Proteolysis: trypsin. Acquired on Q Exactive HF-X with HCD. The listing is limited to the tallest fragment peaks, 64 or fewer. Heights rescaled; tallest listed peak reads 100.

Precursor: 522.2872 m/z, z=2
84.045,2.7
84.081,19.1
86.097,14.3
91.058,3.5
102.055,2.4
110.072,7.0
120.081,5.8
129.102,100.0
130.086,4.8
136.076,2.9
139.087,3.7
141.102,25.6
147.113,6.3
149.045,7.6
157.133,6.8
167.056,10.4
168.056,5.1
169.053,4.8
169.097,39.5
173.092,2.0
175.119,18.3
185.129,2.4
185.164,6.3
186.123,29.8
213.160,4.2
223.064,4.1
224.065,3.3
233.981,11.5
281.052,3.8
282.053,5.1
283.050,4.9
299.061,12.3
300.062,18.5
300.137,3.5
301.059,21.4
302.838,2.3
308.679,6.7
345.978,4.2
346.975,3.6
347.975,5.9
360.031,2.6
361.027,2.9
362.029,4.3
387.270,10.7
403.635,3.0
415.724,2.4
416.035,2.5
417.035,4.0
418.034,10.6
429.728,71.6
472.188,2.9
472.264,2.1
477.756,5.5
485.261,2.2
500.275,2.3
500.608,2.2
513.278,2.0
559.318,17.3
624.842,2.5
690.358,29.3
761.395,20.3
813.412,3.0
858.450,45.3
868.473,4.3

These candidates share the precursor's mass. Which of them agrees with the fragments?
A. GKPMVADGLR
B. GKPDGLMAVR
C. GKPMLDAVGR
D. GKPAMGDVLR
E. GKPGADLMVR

Choice D (GKPAMGDVLR). Ion types: b and y; matched: 6 for A, 5 for B, 5 for C, 8 for D and 5 for E.

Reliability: 0.99
Fragment assignments: [(84.081, "immonium K-NH3"), (86.097, "immonium L/I"), (169.097, "b2-NH3"), (175.119, "y1"), (185.164, "internal-VL-CO"), (186.123, "b2"), (213.160, "internal-VL"), (300.137, "internal-PAM"), (387.270, "y3"), (429.728, "y8++"), (472.188, "internal-PAMGD"), (513.278, "prec-H2O++"), (559.318, "y5"), (690.358, "y6"), (761.395, "y7"), (858.450, "y8")]